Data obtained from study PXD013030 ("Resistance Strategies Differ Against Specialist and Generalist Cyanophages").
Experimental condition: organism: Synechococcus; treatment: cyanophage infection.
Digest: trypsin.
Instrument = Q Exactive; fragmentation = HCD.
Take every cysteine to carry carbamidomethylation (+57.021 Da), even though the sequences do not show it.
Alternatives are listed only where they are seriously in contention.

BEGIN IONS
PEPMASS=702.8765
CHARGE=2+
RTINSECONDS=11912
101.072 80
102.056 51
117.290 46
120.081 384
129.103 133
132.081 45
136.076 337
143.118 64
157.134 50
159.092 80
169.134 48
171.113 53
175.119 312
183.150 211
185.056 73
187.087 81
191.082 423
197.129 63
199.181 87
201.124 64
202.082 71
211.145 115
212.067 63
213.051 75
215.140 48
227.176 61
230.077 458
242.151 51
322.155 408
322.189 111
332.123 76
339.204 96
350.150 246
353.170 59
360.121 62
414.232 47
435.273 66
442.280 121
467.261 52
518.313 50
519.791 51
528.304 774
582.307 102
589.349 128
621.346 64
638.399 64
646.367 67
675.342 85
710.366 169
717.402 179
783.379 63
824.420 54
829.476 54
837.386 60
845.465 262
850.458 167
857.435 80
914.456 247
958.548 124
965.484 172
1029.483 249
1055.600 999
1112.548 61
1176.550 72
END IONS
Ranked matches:
* YWPLQQFGPLR - very strong
Mods: none | Molecular formula: C69H97N17O15 | Explained intensity: 54% | Cleavages seen: 8 of 10 | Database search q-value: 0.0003 | Measured neutral mass: 1403.738 Da | Residues the ladder does not order: G8-L10
Ions assigned:
175.119 y1
442.280 y4
589.349 y5
717.402 y6
845.465 y7
958.548 y8
1055.600 y9
528.304 y9(2+)
621.346 y10(2+)
350.150 b2
519.791 y9-17(2+)
322.155 a2
183.150 internal-PL-28
211.145 internal-PL
242.151 internal-LQ
339.204 internal-PLQ
467.261 internal-PLQQ
101.072 Imm-Q
120.081 Imm-F
136.076 Imm-Y
159.092 Imm-W